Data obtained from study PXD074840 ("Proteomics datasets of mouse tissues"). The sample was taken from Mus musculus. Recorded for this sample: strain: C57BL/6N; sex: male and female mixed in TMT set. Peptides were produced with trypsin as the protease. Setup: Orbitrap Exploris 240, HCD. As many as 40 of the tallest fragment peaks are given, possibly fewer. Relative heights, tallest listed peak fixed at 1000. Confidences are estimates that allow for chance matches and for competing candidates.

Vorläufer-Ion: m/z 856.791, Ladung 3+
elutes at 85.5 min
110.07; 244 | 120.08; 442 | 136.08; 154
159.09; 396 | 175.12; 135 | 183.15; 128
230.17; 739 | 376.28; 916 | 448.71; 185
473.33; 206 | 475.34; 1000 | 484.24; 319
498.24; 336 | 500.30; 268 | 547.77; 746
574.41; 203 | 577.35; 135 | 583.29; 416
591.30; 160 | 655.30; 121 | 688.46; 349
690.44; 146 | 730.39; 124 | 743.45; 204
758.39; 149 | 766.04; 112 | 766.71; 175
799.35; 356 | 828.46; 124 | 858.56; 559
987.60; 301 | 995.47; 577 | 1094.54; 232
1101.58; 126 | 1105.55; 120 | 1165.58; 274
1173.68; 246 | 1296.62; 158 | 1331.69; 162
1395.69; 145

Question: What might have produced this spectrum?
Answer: {"[TMT6plex]-YM[Oxidation]N[Deamidated]SGPVVAMVWEGLNVVK[TMT6plex]": "very strong"}

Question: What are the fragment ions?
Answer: 376.28 is y1 | 475.34 is y2 | 574.41 is y3 | 688.46 is y4 | 858.56 is y6 | 987.60 is y7 | 1173.68 is y8 | 655.30 is b3 | 799.35 is b5 | 995.47 is b7 | 1094.54 is b8 | 1165.58 is b9 | 1296.62 is b10 | 1395.69 is b11 | 591.30 is b3-CH4SO | 1101.58 is b9-CH4SO | 1331.69 is b11-CH4SO | 136.08 is imm(Y) | 159.09 is imm(W) | 230.17 is cleaved tag

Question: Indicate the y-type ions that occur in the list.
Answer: y1, y2, y3, y4, y6, y7 and y8.

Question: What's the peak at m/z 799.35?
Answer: It is b5 at m/z 799.35: the first 5 residues (YMNSG), charge 1+.